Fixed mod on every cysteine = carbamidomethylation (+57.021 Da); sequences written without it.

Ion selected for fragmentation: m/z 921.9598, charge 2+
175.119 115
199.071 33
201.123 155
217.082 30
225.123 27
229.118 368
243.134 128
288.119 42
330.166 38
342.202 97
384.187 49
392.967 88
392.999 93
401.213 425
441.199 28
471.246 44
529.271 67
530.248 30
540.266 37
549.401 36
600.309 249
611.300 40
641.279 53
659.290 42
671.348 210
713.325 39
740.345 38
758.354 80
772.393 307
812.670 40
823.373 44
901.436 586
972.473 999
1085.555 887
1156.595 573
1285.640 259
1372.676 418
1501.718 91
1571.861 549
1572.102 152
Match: VELESEALAETAAQPER - very strong, 99%
Theoretical neutral mass: 1841.9007 Da | Error: +2.4 ppm | Matched intensity: 84% | Bond coverage: 14 of 16 | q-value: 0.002 | Peptide ends: one end was not made by the enzyme
Labelled peaks: 972.473 (y9), 1085.555 (y10), 901.436 (y8), 1156.595 (y11), 401.213 (y3), 1372.676 (y13), 229.118 (b2), 772.393 (y7), 1285.640 (y12), 600.309 (y5), 671.348 (y6), 201.123 (a2), 243.134 (internal EL), 175.119 (y1), 342.202 (b3), 1501.718 (y14), 758.354 (b7), 529.271 (y4), 384.187 (y3-NH3), 471.246 (b4), 288.119 (internal SEA), 330.166 (internal LES), 740.345 (b7-H2O), 540.266 (b5-H2O), 199.071 (internal ES-H2O), 217.082 (internal ES), 225.123 (internal EL-H2O)

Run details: Source organism: Schistosoma mansoni. Sample conditions: material: esophageal fragment of adult worm; time: adult, 45 days after mouse infection. Digestion protease: trypsin. Instrument = Q Exactive HF.